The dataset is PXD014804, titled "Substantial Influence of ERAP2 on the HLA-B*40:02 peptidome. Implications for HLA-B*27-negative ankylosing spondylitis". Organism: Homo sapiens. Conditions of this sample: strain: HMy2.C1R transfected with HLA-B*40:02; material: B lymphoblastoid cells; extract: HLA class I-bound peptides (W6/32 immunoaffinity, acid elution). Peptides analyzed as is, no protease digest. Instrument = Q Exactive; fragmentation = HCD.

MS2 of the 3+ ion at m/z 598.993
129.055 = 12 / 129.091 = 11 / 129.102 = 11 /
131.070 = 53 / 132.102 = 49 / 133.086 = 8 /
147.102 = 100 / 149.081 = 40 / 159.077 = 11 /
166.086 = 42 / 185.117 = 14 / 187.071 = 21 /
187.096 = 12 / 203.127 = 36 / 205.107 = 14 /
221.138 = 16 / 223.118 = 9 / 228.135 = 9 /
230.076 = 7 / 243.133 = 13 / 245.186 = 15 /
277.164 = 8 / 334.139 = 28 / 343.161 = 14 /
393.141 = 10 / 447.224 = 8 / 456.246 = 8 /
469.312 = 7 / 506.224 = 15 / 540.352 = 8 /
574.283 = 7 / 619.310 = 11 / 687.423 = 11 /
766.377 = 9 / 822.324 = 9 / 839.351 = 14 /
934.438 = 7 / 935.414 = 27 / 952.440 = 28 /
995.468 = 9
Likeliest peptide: LNKLAFLNQFHFGVF (prob. 0.90)
PTMs: none; Theoretical neutral mass: 1793.9617 Da; Explained intensity: 12%; Bonds covered: 6 of 14; Source protein: V-type proton ATPase subunit d 1 (ATP6V0D1, P61421); Protein positions: 301-315; Residues whose order the peaks leave open: L1-N2, K3-L4, N8-V14
Peak labels: y1 166.086, y8 995.468, b2 228.135, b4 469.312, b5 540.352, b6 687.423